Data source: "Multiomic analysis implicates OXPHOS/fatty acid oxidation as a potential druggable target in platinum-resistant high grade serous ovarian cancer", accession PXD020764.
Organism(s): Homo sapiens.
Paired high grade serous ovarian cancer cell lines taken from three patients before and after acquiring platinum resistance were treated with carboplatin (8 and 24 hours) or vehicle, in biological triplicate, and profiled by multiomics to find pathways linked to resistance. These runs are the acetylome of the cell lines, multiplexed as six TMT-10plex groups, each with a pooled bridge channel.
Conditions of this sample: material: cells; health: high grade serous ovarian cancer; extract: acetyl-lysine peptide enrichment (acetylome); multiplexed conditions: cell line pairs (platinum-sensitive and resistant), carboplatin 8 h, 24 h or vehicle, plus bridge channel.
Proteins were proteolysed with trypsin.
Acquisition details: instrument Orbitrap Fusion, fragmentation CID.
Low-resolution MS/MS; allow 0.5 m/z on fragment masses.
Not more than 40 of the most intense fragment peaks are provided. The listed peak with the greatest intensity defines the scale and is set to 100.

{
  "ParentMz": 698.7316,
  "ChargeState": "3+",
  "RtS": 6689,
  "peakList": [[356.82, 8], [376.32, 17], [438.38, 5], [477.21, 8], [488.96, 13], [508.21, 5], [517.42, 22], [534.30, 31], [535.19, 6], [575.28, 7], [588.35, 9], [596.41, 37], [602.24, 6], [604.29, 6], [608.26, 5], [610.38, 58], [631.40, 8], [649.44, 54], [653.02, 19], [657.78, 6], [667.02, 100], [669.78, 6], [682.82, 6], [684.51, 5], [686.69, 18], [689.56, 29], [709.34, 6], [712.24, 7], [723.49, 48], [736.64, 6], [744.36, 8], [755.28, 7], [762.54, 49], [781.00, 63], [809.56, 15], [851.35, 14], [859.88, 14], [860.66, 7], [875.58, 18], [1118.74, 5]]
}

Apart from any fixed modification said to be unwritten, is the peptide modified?
Yes, modified as follows: a TMT 6/10/11-plex tag on the N-terminus and a TMT 6/10/11-plex tag on K14.

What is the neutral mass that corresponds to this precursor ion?
2093.173 Da, which is the difference m/z − 1.00728 multiplied by 3.

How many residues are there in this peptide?
Length: 14 residues.

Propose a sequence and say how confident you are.
- (+229.16)-VFVHYTGWLLDGTK(+229.16), firm

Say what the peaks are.
667.02 → b9 2+
781.00 → b11 2+
610.38 → y9 2+ or b8 2+
649.44 → y4
762.54 → y5
723.49 → b10 2+
534.30 → y3
517.42 → b7 2+
875.58 → y6 or b5
376.32 → y1
809.56 → b12 2+
859.88 → b13 2+
488.96 → b6 2+
631.40 → y4-H2O
356.82 → b4 2+
575.28 → b3
535.19 → y3 isotope
684.51 → a4
1118.74 → y8